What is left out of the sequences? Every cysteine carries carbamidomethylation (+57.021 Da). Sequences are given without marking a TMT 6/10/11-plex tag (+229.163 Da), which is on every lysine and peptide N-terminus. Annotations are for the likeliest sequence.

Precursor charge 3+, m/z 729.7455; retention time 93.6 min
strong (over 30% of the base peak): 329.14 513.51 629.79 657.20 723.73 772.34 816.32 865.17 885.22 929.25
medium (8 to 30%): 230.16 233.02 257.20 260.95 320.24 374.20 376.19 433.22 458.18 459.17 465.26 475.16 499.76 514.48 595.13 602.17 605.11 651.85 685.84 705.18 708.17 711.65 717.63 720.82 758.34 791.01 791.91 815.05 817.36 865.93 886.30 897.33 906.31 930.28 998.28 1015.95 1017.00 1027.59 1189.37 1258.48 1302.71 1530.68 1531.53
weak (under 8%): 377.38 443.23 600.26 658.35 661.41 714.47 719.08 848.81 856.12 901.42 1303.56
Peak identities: 376.19 [y1 +K]; 257.20 [y2^2 +H]; 600.26 [y3 +S]; 657.20 [y4 +G]; 329.14 [y4^2]; 772.34 [y5 +D]; 885.22 [y6 +I]; 443.23 [y6^2]; 499.76 [y7^2 +L]; 1258.48 [y9 +PY]; 629.79 [y9^2]; 791.91 [y12^2 +PNL]; 865.17 [y13^2 +F]; 458.18 [b2 +LD]; 605.11 [b3 +F]; 816.32 [b5 +PN]; 929.25 [b6 +L]; 465.26 [b6^2]; 513.51 [b7^2 +P]; 595.13 [b8^2 +Y]; 1302.71 [b9 +L]; 651.85 [b9^2]; 708.17 [b10^2 +I]; 1530.68 [b11 +D]; 906.31 [b14^2 +GSH]; 897.33 [b14-18^2]; 901.42 [a6]; 723.73 [prec-18^3]; 377.38 [y1 13C]; 459.17 [b2 13C]; 658.35 [y4 13C]; 817.36 [b5 13C]; 886.30 [y6 13C]; 930.28 [b6 13C]; 1303.56 [b9 13C]; 1531.53 [b11 13C]
Proposed peptides:
* LDFPNLPYLIDGSHK	99%
PTMs: only the fixed ones | Formula: C97[13C]8H161N21[15N]2O27 | Calculated monoisotopic mass: 2186.2141 Da | Matched intensity: 73% | Measured neutral mass: 2186.215 Da | Cleavage: one end was not made by the enzyme

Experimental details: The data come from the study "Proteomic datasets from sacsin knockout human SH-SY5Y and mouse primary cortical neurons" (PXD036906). The sample under study is from Mus musculus. Proteins were cut into peptides with trypsin. Fragmentation: CID. Expect fragment mass errors of up to 0.5 m/z.